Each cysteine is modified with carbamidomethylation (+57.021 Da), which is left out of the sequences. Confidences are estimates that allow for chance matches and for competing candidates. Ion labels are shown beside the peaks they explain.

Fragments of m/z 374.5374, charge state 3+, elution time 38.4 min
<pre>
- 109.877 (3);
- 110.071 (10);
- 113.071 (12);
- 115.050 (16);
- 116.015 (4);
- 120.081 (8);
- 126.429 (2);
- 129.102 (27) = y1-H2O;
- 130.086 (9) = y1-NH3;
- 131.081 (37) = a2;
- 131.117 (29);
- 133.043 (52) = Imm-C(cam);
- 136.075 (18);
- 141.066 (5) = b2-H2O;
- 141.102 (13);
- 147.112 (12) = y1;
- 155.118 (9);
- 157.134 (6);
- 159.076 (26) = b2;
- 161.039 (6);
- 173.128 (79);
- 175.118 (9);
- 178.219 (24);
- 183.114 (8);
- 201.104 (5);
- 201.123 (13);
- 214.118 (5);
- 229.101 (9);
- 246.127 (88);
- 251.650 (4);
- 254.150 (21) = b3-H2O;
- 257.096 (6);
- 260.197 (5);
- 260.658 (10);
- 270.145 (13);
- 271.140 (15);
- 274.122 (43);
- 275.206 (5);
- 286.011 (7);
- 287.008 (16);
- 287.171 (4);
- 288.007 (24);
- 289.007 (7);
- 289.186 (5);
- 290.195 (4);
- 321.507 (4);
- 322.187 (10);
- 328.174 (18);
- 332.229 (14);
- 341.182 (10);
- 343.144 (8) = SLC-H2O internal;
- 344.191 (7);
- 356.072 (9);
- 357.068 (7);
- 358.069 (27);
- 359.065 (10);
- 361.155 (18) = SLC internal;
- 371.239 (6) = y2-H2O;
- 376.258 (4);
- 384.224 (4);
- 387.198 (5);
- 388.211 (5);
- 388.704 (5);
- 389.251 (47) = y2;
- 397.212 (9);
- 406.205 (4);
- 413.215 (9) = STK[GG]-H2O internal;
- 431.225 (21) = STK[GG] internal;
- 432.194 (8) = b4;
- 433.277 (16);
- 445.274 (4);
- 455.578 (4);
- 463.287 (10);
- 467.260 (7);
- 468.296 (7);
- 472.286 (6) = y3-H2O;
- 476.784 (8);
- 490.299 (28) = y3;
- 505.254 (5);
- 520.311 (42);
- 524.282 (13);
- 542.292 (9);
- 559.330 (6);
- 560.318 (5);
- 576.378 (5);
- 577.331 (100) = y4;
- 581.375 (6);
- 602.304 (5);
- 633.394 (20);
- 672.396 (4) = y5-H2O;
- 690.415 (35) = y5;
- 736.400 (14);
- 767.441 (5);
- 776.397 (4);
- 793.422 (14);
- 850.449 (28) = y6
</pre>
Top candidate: ASLCISTK[GG]K (0.99)
PTMs: a diglycine remnant of ubiquitin on K8
Mass error: -0.6 ppm
Intensity explained: 36%
Bond coverage: 7 of 8
Protein match: Poly [ADP-ribose] polymerase 1 (PARP1, P09874)
Protein positions: 426-434
Precursor neutral mass: 1120.590 Da
Stretches of unproven order: A1-S2

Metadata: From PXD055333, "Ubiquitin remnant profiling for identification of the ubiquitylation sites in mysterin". The sample analysed here came from Homo sapiens. Sample details: strain: HEK293T; material: cells; extract: K-ε-GG ubiquitin remnant peptide enrichment. Digestion: trypsin. For these measurements the instrument was Orbitrap Fusion Lumos and fragmentation was done by HCD.